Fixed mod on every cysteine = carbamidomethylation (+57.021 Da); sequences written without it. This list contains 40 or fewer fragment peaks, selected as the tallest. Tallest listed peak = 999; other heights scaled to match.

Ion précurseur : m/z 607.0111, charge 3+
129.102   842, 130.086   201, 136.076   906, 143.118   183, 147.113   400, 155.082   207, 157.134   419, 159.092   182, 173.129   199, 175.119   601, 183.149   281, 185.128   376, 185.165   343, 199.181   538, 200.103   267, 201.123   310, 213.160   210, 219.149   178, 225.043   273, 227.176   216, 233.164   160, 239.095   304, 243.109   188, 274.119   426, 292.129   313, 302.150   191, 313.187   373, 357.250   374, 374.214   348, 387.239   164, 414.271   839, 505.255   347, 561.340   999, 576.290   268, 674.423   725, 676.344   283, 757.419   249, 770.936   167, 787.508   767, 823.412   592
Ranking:
  LAQYQQSNVLIFGPLK (confidence 0.99)
Precursor error: +4.1 ppm; Source protein: Ferrichrome-binding periplasmic protein (VSAL_II0151, B6EQD3); Location: 229-244; Precursor neutral mass: 1818.011 Da; Order not fixed by the main ion series: L1-A2, Y4-V9, P14-L15
Peak labels:
129.102   842 y1-H2O, 130.086   201 y1-NH3, 136.076   906 Y immonium, 143.118   183 unassigned, 147.113   400 y1, 155.082   207 int(GP), 157.134   419 a2, 159.092   182 unassigned, 173.129   199 unassigned, 175.119   601 unassigned, 183.149   281 unassigned, 185.128   376 b2, 185.165   343 int(VL-CO), 199.181   538 int(LI-CO), 200.103   267 int(AQ), 201.123   310 unassigned, 213.160   210 int(VL), 219.149   178 unassigned, 225.043   273 unassigned, 227.176   216 int(LI), 233.164   160 unassigned, 239.095   304 unassigned, 243.109   188 unassigned, 274.119   426 unassigned, 292.129   313 int(QY), 302.150   191 int(FGP), 313.187   373 b3, 357.250   374 y3, 374.214   348 unassigned, 387.239   164 unassigned, 414.271   839 y4, 505.255   347 unassigned, 561.340   999 y5, 576.290   268 unassigned, 674.423   725 y6, 676.344   283 unassigned, 757.419   249 unassigned, 770.936   167 unassigned, 787.508   767 y7, 823.412   592 unassigned

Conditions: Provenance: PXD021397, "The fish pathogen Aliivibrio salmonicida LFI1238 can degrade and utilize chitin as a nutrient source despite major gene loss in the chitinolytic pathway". Organism of origin: Aliivibrio salmonicida LFI1238. The sample: strain: LFI1238; medium: minimal medium with 1% beta-chitin as sole carbon source; time: mid-exponential phase. The proteins had been digested by trypsin. Tandem mass spectra were obtained on Q Exactive by means of HCD fragmentation.